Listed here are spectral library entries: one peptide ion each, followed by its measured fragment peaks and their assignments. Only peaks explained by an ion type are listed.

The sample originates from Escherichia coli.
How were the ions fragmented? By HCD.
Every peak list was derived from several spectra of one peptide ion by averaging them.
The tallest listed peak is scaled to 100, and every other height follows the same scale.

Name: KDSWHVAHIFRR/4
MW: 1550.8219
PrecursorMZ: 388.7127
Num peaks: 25
110.072 97 imm(H)
112.087 10 imm(R-NH3)
120.081 48 imm(F)
158.092 15 y1-NH3
159.092 57 imm(W)
175.119 100 y1
319.140 10 b5-NH3^2+
322.189 12 int. AHI
345.871 27 y8^3+
356.207 9 y5-NH3^2+
364.720 14 y5^2+
384.457 21 prec-NH3^4+
384.707 18 prec-NH3^4+ iso1
391.726 8 y6-NH3^2+
400.239 56 y6^2+
407.898 9 y9^3+
436.909 10 y10^3+
441.259 8 y7-NH3^2+
449.773 76 y7^2+
461.264 8 y3-NH3
475.252 22 y11^3+
509.790 8 y8-NH3^2+
518.303 60 y8^2+
574.347 10 y4-NH3
611.344 16 y9^2+
Confidence: 0.99

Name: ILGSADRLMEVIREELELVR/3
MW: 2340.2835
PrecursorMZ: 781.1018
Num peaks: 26
175.120 100 y1
199.182 61 a2
227.177 28 b2
257.163 9 y2-NH3
274.189 20 y2
387.274 30 y3
628.377 64 y10^2+
629.399 23 y5
775.104 26 prec-H2O^3+
775.436 43 prec-NH3^3+
792.434 13 b14^2+
814.961 12 y13^2+
856.958 19 b15^2+
887.488 22 y7
888.496 22 y7 iso1
977.530 14 y16-NH3^2+
978.025 78 b17^2+
1021.057 17 y17-NH3^2+
1026.562 13 y8-NH3
1034.567 52 b18^2+
1049.559 90 y18-NH3^2+
1058.582 14 a10
1084.098 50 b19^2+
1084.603 74 b19^2+ iso1
1086.569 39 b10
1106.104 28 y19-NH3^2+
Confidence: 0.99